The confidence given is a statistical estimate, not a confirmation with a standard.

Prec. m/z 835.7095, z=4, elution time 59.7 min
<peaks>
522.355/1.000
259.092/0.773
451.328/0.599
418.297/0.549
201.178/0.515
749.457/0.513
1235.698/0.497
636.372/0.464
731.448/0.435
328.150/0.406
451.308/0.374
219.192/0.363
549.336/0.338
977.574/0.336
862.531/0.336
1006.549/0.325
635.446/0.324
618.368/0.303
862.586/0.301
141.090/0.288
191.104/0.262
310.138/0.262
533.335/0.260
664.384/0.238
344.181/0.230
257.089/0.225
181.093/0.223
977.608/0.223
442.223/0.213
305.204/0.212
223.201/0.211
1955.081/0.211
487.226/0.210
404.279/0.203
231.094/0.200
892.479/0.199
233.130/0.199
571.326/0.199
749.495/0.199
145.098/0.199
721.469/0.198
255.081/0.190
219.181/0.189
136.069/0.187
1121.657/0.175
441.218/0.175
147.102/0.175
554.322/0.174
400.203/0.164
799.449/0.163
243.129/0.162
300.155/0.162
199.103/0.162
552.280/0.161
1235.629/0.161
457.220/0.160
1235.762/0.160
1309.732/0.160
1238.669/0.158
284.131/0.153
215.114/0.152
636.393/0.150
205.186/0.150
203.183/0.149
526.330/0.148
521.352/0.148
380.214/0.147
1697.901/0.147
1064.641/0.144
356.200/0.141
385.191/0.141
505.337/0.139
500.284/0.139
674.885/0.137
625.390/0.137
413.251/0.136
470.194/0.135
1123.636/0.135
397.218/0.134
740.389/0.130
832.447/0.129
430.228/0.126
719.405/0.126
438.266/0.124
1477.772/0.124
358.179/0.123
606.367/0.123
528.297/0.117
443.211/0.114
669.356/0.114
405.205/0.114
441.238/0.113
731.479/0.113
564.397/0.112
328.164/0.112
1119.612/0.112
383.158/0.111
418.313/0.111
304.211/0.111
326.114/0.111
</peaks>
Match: (+304.21)-IMSLIDSGNIEPTELLADMDNQIAK(+304.21)
P(correct): 90%
Modified residues: an iTRAQ 8-plex tag on the N-terminus and an iTRAQ 8-plex tag on K25 | Molecular formula: C130[13C]14H243N35[15N]2O48S2 | Monoisotopic mass: 3338.7563 Da | Intensity explained: 29% | Backbone bonds with an ion: 9 of 24 | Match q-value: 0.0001 | Order not shown by the fragments: S7-E11, P12-Q22, A24-K25
Marked peaks:
| m/z | ion |
|---|---|
| 300.155 | int LAD |
| 310.138 | int EPT-H2O |
| 328.150 | int EPT |
| 344.181 | int TEL |
| 418.297 | b1 |
| 441.238 | int IEPT |
| 505.337 | y2-NH3 |
| 521.352 | a2 |
| 522.355 | y2 |
| 549.336 | b2 |
| 554.322 | int PTELL |
| 618.368 | b3-H2O |
| 635.446 | y3 |
| 636.372 | b3 |
| 731.448 | b4-H2O |
| 749.457 | b4 |
| 862.531 | b5 |
| 977.574 | b6 |
| 1477.772 | b11 |

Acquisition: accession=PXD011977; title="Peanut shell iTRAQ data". Origin (species): Arachis hypogaea. Experimental condition: run type: fraction series; material: shell; extract: high-pH reversed-phase peptide fraction; itraq channels: mixed treatment conditions. The digestion used trypsin. Acquired on TripleTOF 5600.